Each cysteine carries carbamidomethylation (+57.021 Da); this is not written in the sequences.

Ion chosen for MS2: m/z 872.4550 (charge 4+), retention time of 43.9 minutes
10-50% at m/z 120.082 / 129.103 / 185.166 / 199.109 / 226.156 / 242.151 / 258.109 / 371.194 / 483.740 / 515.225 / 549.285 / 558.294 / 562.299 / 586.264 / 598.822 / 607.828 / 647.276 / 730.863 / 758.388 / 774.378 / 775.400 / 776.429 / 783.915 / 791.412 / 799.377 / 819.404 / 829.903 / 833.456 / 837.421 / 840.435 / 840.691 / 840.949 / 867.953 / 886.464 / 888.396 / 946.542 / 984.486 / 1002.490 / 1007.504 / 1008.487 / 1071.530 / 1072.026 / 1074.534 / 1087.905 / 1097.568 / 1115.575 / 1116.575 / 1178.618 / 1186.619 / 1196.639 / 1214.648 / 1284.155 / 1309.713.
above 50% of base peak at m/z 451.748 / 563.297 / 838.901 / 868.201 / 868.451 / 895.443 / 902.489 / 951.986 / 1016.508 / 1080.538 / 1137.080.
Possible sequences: {"EPPKQSTSFLVLQEILESEEKGDPNKPSGFR": 0.90}
Modified residues: none
Calculated mass: 3485.7678 Da
Share of listed intensity explained: 83%
Source protein: PDZ and LIM domain protein 1 (PDLIM1, O00151)
Residues: 208-238
Neutral mass: 3485.791 Da
Fragment ions:
120.082,imm. F
199.109,a2
226.156,internal PK
242.151,internal LQ
258.109,internal QE
371.194,internal LQE
451.748,y8^2+
549.285,b10-H2O^2+
558.294,b10^2+
562.299,b5-H2O
563.297,y5
598.822,b11-H2O^2+
607.828,b11^2+
730.863,y13^2+
758.388,y20^3+
774.378,y14^2+
783.915,b14-H2O^2+
791.412,y21^3+
829.903,y15-H2O^2+
837.421,b8-H2O
838.901,y15^2+
840.949,b15-NH3^2+
867.953,precursor-H2O^4+
868.201,precursor-NH3^4+
868.451,precursor-NH3^4+ iso1
895.443,y16^2+
902.489,y8
951.986,y17^2+
984.486,b9-H2O
1002.490,b9
1007.504,y18-H2O^2+
1016.508,y18^2+
1071.530,y19-H2O^2+
1072.026,y19-NH3^2+
1074.534,y10
1080.538,y19^2+
1097.568,b10-H2O
1115.575,b10
1116.575,b10 iso1
1137.080,y20^2+
1186.619,y21^2+
1196.639,b11-H2O
1214.648,b11
1284.155,b23-H2O^2+
1309.713,b12-H2O

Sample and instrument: The sample derives from Homo sapiens. Precursors were fragmented using HCD.